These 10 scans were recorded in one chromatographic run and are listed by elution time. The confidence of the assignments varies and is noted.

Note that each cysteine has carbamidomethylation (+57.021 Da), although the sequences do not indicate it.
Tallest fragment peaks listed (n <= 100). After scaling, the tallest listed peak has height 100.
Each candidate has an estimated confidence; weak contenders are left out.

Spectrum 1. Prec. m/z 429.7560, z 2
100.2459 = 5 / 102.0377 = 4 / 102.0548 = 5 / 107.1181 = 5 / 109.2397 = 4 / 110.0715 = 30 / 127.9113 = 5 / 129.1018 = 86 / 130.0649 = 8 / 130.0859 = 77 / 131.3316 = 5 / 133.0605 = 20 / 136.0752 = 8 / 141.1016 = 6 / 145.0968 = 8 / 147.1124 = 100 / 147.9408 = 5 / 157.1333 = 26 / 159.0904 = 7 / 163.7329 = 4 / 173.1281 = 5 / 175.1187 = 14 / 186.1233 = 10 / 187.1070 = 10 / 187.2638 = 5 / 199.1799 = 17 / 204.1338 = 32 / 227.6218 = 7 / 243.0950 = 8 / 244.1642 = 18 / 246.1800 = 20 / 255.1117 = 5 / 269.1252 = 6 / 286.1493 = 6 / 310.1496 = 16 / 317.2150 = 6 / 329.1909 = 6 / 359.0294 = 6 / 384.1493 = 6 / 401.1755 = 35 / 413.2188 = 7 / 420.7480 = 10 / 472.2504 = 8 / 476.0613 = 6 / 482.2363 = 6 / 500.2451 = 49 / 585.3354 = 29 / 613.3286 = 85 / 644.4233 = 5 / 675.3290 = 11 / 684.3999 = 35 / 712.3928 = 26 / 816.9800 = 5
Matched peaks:
mz,ion
147.1124,y1 +K
246.1800,y2 +V
286.1493,b2 +ER
401.1755,b3 +D
500.2451,b4 +V
613.3286,b5 +L
712.3928,b6 +V
129.1018,y1-H2O
130.0859,y1-NH3
269.1252,b2-NH3
384.1493,b3-NH3
482.2363,b4-H2O
102.0548,a1
472.2504,a4
585.3354,a5
684.3999,a6
420.7480,precursor-H2O^2
Putative peptide: ERDVLVK (prob. 0.75)

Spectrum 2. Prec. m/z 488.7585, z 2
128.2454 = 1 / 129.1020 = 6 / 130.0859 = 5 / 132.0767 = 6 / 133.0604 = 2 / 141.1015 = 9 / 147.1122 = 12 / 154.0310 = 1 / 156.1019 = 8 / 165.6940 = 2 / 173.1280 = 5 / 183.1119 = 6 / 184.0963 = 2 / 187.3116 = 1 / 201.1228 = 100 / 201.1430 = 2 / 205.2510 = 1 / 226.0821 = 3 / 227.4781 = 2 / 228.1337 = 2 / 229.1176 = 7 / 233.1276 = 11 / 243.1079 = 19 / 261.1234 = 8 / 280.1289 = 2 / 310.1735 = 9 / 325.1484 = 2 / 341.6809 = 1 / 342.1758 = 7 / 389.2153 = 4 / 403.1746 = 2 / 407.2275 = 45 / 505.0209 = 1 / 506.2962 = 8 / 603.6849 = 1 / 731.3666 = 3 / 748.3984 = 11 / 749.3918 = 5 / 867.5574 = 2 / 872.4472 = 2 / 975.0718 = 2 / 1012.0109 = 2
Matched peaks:
mz,ion
147.1122,y1 +K
310.1735,y2 +Y
407.2275,y3 +P
506.2962,y4 +V
748.3984,y6 +NQ
229.1176,b2 +DI
129.1020,y1-H2O
130.0859,y1-NH3
389.2153,y3-H2O
731.3666,y6-NH3
325.1484,b3-H2O
201.1228,a2
228.1337,int IN
233.1276,int PY-CO
243.1079,int NQ
261.1234,int PY
342.1758,int NQV
Putative peptide: DINQVPYK (prob. 0.90)

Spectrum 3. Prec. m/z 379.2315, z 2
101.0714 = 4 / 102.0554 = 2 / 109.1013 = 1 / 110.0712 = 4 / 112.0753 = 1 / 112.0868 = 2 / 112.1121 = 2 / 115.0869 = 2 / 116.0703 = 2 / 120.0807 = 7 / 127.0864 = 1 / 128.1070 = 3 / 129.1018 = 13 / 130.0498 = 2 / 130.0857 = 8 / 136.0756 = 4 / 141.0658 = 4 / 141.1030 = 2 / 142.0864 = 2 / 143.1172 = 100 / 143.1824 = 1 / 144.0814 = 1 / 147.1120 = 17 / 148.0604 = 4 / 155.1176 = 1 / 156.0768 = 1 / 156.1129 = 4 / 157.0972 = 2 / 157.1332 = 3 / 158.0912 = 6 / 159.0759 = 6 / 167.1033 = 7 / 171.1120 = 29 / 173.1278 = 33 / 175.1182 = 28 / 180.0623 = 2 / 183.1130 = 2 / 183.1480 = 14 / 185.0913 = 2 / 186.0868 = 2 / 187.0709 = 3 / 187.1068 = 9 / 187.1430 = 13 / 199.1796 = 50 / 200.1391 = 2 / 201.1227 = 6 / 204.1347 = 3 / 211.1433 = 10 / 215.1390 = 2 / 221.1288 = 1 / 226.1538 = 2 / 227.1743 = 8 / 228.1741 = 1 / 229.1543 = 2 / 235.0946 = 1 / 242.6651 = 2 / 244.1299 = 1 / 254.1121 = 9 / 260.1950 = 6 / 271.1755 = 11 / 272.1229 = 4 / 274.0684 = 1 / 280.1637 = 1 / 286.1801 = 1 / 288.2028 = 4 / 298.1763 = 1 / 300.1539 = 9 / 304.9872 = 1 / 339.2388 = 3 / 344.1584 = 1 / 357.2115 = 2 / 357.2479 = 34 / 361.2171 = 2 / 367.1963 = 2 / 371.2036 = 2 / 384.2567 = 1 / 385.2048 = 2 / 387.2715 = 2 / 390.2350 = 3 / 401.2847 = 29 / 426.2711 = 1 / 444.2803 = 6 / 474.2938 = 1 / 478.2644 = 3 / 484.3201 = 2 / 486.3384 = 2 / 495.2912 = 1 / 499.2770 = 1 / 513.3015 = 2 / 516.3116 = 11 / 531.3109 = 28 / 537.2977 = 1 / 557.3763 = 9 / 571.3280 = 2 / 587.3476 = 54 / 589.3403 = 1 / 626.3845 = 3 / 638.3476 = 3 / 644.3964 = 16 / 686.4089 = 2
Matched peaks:
mz,ion
175.1182,y1 +R
288.2028,y2 +I
401.2847,y3 +I
516.3116,y4 +D
587.3476,y5 +A
171.1120,b2 +AV
158.0912,y1-NH3
271.1755,y2-NH3
384.2567,y3-NH3
143.1172,a2
300.1539,int ADI
112.0868,Imm-R-NH3
Putative peptide: AVADIIR (prob. 0.95)

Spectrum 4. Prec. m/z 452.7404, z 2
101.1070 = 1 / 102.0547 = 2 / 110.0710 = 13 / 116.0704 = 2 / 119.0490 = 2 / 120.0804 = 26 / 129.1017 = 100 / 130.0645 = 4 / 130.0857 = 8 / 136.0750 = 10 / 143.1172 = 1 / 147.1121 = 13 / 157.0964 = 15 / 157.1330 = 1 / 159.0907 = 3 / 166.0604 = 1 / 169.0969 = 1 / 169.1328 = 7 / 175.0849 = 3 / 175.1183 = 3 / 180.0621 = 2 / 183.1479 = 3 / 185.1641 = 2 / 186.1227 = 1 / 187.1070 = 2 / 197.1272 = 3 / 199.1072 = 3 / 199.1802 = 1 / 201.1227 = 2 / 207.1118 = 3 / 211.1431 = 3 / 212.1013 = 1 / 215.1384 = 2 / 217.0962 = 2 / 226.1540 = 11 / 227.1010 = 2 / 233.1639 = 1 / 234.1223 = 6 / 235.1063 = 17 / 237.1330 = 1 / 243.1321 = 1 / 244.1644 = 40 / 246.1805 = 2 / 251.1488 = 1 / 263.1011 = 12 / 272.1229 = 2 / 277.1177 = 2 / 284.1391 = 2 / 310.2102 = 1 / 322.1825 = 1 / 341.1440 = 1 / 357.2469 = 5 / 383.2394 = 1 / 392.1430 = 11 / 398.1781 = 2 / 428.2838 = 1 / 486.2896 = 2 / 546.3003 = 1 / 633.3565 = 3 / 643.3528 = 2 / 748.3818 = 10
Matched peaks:
mz,ion
147.1121,y1 +K
244.1644,y2 +P
357.2469,y3 +L
486.2896,y4 +E
633.3565,y5 +F
748.3818,y6 +D
157.0964,b2 +GV
272.1229,b3 +D
130.0857,y1-NH3
226.1540,y2-H2O
129.1017,a2
183.1479,int LP-CO
211.1431,int LP
215.1384,int EL-CO
235.1063,int DF-CO
243.1321,int EL
263.1011,int DF
277.1177,int FE
392.1430,int DFE
101.1070,Imm-K
102.0547,Imm-E
120.0804,Imm-F
Putative peptide: GVDFELPK (prob. 0.95)

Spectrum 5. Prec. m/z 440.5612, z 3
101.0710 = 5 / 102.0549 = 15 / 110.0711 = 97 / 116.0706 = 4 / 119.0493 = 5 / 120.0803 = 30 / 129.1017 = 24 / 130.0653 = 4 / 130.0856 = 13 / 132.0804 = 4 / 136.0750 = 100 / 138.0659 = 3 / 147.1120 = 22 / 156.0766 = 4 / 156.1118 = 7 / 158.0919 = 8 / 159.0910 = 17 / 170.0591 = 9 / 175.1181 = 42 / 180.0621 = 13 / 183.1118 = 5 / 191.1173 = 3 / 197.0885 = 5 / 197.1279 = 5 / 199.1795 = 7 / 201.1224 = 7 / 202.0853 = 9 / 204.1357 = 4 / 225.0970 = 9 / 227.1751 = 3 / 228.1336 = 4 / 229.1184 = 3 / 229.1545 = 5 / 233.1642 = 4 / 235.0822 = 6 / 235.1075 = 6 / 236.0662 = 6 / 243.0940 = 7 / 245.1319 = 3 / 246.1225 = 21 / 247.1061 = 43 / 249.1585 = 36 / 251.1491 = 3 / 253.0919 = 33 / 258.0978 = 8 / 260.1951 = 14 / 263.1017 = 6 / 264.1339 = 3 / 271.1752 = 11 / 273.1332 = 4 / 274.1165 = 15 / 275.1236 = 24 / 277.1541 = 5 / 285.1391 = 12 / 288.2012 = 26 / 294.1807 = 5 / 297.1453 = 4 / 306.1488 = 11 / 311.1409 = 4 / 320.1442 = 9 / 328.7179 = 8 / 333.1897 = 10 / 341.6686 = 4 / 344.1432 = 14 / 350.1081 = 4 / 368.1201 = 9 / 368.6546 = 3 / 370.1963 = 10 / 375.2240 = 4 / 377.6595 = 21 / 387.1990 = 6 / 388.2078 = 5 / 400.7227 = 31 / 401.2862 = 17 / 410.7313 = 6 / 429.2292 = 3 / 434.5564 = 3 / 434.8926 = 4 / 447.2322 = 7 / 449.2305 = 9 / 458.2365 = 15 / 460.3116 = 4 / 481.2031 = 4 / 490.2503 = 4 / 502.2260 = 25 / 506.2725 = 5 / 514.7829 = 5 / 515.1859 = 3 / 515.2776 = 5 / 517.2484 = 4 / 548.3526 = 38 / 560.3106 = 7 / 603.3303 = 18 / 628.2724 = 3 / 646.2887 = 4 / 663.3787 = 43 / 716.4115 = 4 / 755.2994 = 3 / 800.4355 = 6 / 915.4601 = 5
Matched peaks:
mz,ion
175.1181,y1 +R
288.2012,y2 +L
401.2862,y3 +I
548.3526,y4 +F
663.3787,y5 +D
800.4355,y6 +H
400.7227,y6^2
915.4601,y7 +D
458.2365,y7^2
514.7829,y8^2 +I
158.0919,y1-NH3
271.1752,y2-NH3
449.2305,y7-H2O^2
274.1165,b2-H2O
387.1990,b3-H2O
502.2260,b4-H2O
320.1442,b5-H2O^2
755.2994,b6-NH3
377.6595,b6-H2O^2
101.0710,a1
264.1339,a2
434.5564,precursor-H2O^3
199.1795,int IL-CO
201.1224,int ID-CO
225.0970,int DH-CO
227.1751,int IL
229.1184,int ID
235.1075,int DF-CO
249.1585,int YI-CO
253.0919,int DH
263.1017,int DF
277.1541,int YI
368.1201,int DHD
481.2031,int IDHD
515.1859,int DHDF
110.0711,Imm-H
120.0803,Imm-F
136.0750,Imm-Y
434.8926,precursor-H2O^3 13C
Putative peptide: QYIDHDFILR (prob. 0.99)

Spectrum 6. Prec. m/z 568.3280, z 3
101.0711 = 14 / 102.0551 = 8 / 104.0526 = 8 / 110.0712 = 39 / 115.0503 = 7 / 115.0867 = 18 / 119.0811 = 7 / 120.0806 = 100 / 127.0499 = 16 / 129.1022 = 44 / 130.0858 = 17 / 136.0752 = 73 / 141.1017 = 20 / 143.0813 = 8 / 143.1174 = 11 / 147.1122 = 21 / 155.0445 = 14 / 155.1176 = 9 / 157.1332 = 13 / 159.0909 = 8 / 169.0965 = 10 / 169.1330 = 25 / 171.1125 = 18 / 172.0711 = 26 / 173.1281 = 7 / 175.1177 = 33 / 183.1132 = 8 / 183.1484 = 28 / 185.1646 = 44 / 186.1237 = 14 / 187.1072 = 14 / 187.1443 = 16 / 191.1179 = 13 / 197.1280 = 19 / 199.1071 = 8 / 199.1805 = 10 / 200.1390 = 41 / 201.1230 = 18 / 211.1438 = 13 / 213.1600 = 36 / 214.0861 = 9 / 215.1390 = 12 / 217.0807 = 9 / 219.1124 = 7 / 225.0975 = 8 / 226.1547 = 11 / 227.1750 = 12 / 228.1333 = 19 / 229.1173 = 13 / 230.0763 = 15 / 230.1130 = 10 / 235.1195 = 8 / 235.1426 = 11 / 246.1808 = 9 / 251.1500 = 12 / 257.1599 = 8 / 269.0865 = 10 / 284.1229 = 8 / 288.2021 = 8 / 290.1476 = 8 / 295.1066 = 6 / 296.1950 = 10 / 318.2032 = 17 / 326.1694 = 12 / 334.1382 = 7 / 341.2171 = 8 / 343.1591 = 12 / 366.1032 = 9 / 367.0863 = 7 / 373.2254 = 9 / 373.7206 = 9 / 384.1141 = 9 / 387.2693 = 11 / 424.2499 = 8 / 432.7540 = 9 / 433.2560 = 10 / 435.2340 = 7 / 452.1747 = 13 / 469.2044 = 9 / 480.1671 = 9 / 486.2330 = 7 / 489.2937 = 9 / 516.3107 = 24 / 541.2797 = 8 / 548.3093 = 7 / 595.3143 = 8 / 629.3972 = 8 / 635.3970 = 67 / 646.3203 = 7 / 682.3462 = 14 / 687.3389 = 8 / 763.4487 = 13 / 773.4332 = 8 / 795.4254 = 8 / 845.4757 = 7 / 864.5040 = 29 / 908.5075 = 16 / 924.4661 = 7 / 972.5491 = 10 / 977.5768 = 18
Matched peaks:
mz,ion
175.1177,y1 +R
288.2021,y2 +I
635.3970,y5 +PHI
318.2032,y5^2
763.4487,y6 +Q
864.5040,y7 +T
432.7540,y7^2
977.5768,y8 +L
489.2937,y8^2
172.0711,b2 +GN
373.7206,y6-NH3^2
424.2499,y7-NH3^2
155.0445,b2-NH3
269.0865,b3-NH3
384.1141,b4-NH3
343.1591,int NDL
101.0711,Imm-Q
110.0712,Imm-H
433.2560,y7^2 13C
Putative peptide: GNNDLLVLTQPHIIR (prob. 0.90)

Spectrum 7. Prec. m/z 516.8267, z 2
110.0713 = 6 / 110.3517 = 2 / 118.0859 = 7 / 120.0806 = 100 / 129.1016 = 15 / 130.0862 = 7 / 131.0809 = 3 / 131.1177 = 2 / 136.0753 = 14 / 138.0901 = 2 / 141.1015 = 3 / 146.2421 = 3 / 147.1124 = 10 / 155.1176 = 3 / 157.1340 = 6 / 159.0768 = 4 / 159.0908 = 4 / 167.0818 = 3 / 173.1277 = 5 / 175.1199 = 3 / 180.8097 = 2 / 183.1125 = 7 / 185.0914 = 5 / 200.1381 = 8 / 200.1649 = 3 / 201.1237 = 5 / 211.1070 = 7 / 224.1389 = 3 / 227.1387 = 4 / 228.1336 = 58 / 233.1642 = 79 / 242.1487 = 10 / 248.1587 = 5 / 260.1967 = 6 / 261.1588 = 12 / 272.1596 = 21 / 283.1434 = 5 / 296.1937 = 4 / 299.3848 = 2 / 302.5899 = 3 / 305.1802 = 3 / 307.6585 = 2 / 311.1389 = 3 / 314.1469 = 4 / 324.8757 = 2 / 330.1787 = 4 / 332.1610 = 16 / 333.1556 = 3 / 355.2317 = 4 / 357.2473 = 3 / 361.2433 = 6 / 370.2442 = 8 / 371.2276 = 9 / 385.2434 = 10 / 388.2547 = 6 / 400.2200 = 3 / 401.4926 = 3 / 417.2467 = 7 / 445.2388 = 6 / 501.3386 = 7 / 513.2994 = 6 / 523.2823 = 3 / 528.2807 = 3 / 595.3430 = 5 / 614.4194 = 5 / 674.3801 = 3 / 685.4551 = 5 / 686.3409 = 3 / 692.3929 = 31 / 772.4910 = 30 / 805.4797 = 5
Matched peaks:
mz,ion
147.1124,y1 +K
260.1967,y2 +I
388.2547,y3 +Q
501.3386,y4 +I
614.4194,y5 +L
685.4551,y6 +A
772.4910,y7 +S
261.1588,b2 +FI
129.1016,y1-H2O
130.0862,y1-NH3
370.2442,y3-H2O
371.2276,y3-NH3
330.1787,b3-H2O
233.1642,a2
131.0809,int SA-CO
159.0768,int SA
173.1277,int IS-CO
183.1125,int IS-H2O
201.1237,int IS
242.1487,int IQ
272.1596,int ISA
355.2317,int LIQ
385.2434,int ISAL
120.0806,Imm-F
Putative peptide: FISALIQIK (prob. 0.98)

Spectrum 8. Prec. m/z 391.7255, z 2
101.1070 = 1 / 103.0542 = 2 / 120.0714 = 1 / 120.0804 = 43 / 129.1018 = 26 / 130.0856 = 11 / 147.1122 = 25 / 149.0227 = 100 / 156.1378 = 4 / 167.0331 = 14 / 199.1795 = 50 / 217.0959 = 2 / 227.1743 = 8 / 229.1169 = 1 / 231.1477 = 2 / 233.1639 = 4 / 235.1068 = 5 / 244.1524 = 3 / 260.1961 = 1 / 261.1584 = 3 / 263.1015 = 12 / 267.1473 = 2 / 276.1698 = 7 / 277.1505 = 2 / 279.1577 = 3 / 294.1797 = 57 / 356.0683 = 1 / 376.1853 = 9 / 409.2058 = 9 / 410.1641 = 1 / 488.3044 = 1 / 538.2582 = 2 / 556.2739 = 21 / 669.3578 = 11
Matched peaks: none
Putative peptide: none found

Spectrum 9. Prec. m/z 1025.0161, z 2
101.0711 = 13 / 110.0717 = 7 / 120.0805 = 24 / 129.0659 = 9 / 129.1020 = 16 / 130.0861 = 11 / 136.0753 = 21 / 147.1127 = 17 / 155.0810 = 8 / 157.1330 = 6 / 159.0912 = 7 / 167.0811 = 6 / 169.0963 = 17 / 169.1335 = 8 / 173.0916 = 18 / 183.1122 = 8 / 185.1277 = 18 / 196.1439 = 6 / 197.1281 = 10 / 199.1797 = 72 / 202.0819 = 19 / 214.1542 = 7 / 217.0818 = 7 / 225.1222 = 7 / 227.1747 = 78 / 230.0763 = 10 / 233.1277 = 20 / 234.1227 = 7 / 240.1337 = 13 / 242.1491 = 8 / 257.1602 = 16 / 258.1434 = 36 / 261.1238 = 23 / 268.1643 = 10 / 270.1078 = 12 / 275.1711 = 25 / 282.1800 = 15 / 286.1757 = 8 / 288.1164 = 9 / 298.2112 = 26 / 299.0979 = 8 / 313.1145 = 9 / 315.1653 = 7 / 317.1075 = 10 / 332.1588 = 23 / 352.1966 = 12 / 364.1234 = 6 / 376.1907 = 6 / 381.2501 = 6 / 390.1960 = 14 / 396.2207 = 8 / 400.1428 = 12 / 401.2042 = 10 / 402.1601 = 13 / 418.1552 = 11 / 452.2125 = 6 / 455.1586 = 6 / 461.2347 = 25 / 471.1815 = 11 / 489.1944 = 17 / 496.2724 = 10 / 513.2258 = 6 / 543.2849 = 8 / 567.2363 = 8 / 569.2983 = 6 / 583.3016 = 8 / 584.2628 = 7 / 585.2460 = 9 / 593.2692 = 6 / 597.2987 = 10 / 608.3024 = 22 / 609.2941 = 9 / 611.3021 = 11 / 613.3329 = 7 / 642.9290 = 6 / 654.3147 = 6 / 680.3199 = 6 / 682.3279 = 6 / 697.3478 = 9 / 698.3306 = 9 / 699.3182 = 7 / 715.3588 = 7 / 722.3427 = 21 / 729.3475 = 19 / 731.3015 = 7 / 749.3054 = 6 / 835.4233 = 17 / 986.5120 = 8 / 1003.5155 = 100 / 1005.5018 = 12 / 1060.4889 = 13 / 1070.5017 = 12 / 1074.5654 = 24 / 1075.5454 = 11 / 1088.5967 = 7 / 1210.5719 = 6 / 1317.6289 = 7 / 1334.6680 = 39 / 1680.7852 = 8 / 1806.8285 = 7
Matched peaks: none
Putative peptide: none found

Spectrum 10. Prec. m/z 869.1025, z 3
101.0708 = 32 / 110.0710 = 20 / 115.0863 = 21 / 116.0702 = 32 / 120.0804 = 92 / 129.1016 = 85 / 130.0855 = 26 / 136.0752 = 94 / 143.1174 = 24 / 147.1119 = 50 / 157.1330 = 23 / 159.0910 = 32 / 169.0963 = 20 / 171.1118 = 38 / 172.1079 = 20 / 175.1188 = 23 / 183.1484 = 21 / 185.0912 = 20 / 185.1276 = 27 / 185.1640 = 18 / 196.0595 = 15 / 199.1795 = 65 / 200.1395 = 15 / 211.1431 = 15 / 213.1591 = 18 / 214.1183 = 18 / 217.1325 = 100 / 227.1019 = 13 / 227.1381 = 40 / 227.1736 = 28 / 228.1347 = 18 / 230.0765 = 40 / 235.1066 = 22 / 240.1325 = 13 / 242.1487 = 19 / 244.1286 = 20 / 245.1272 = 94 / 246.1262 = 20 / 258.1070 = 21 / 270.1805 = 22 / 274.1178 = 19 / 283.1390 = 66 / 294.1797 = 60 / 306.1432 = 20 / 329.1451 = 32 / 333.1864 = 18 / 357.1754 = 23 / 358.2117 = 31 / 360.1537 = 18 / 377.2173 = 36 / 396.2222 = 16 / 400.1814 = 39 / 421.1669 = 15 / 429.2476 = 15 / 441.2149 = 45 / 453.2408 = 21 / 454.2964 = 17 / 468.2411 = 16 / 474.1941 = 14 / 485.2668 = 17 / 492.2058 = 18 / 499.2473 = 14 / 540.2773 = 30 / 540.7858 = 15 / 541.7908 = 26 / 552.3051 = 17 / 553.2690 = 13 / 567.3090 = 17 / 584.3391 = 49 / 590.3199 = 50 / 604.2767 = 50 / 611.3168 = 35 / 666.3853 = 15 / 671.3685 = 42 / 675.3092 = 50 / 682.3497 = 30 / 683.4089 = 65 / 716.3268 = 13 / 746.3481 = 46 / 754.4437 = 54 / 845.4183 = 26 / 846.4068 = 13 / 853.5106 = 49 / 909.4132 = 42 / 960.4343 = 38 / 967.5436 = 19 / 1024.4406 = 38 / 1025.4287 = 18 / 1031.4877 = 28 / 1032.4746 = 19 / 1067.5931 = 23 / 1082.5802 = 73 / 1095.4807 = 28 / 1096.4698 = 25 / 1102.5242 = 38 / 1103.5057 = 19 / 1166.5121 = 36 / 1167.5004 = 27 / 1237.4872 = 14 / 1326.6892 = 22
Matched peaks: none
Putative peptide: unidentified

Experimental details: For digestion, trypsin was used. The spectra come from Q Exactive, and fragmentation was by HCD.